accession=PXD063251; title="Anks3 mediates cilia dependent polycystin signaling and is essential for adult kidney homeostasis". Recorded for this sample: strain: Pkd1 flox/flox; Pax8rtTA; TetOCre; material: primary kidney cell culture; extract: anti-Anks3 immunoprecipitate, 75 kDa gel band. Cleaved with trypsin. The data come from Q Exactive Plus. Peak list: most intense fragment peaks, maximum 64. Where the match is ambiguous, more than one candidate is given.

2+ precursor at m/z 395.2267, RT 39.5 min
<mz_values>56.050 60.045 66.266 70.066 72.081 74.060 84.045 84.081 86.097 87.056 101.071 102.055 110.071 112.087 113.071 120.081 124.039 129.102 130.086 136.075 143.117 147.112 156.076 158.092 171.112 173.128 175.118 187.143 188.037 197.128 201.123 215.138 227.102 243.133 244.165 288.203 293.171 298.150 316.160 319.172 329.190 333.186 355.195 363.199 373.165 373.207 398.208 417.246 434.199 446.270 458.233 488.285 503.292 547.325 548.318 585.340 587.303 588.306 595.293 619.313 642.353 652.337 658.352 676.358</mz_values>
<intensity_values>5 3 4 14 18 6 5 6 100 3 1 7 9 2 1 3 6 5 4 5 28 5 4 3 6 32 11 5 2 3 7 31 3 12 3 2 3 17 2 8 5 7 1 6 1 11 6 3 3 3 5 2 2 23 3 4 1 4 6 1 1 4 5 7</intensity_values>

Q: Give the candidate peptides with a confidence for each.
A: LETLSAR
Est. probability: 90%

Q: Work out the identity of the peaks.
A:
86.097  imm. L/I
173.128  internal-LS-28
215.138  a2
243.133  b2
175.118  y1
373.207  internal-TLSA
102.055  imm. E
201.123  internal-LS
676.358  y6
333.186  y3
74.060  imm. T
84.045  imm. E-18
658.352  y6-18
158.092  y1-17
446.270  y4
60.045  imm. S
316.160  y3-17
112.087  imm. R-17

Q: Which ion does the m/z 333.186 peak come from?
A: m/z 333.186 represents y3, namely the last 3 residues (SAR), charge 1+.

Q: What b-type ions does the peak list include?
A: b2.

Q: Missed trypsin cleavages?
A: It has none.

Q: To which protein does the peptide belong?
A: Kinesin-like protein KIFC1 (Kifc1, Q9QWT9), residues 207 to 213; the same sequence is also encoded elsewhere (other genes: 2).